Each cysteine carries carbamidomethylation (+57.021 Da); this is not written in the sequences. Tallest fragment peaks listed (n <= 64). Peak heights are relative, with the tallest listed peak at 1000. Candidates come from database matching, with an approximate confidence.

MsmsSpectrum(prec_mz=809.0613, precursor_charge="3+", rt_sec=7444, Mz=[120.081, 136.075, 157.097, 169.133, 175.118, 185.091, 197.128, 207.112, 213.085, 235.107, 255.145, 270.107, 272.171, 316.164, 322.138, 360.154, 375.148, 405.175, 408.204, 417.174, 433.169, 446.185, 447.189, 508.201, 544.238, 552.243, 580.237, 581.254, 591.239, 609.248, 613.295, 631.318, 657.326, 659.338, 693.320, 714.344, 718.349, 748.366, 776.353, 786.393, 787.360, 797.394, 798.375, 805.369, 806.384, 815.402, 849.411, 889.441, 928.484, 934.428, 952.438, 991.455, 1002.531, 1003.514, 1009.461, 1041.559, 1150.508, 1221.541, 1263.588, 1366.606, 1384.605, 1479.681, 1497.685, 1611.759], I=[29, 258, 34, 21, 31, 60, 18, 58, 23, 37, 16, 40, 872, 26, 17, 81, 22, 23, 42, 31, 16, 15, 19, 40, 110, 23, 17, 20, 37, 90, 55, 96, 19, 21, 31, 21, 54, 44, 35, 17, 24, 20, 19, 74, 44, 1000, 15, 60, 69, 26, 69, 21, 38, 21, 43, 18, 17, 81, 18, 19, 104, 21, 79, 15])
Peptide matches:
- AYSGETPVFGPDYLIPSPFDPR, high
Calculated mass: 2424.1638 Da; Mass error: -0.7 ppm; Share of listed intensity explained: 88%; Bond coverage: 15 of 21; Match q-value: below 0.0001; Measured neutral mass: 2424.162 Da
Labelled peaks: 175.118 -> y1 +R, 272.171 -> y2 +P, 631.318 -> y5 +PFD, 316.164 -> y5²⁺, 718.349 -> y6 +S, 815.402 -> y7 +P, 408.204 -> y7²⁺, 928.484 -> y8 +I, 235.107 -> b2 +AY, 322.138 -> b3 +S, 508.201 -> b5 +GE, 609.248 -> b6 +T, 805.369 -> b8 +PV, 952.438 -> b9 +F, 1009.461 -> b10 +G, 1221.541 -> b12 +PD, 1384.605 -> b13 +Y, 1497.685 -> b14 +L, 255.145 -> y2-NH3, 797.394 -> y7-H2O, 798.375 -> y7-NH3, 591.239 -> b6-H2O, 787.360 -> b8-H2O, 934.428 -> b9-H2O, 991.455 -> b10-H2O, 1479.681 -> b14-H2O, 207.112 -> a2, 581.254 -> a6, 157.097 -> internal PS-CO, 169.133 -> internal PV-CO, 185.091 -> internal PS, 197.128 -> internal PV, 213.085 -> internal PD, 270.107 -> internal GPD, 360.154 -> internal PFD, 375.148 -> internal SGET, 417.174 -> internal FGPD, 433.169 -> internal GPDY, 447.189 -> internal SPFD, 544.238 -> internal PSPFD, 613.295 -> internal PVFGPD, 120.081 -> imm F, 136.075 -> imm Y

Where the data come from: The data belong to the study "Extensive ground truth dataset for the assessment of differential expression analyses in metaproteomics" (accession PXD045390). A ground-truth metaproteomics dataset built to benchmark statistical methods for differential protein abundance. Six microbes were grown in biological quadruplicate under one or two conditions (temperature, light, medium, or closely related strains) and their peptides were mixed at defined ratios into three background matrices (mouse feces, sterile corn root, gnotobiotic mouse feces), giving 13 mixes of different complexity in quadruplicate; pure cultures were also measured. Protein cleavage by trypsin. The peptide ions were fragmented by HCD; the mass spectrometer was Orbitrap Exploris 480.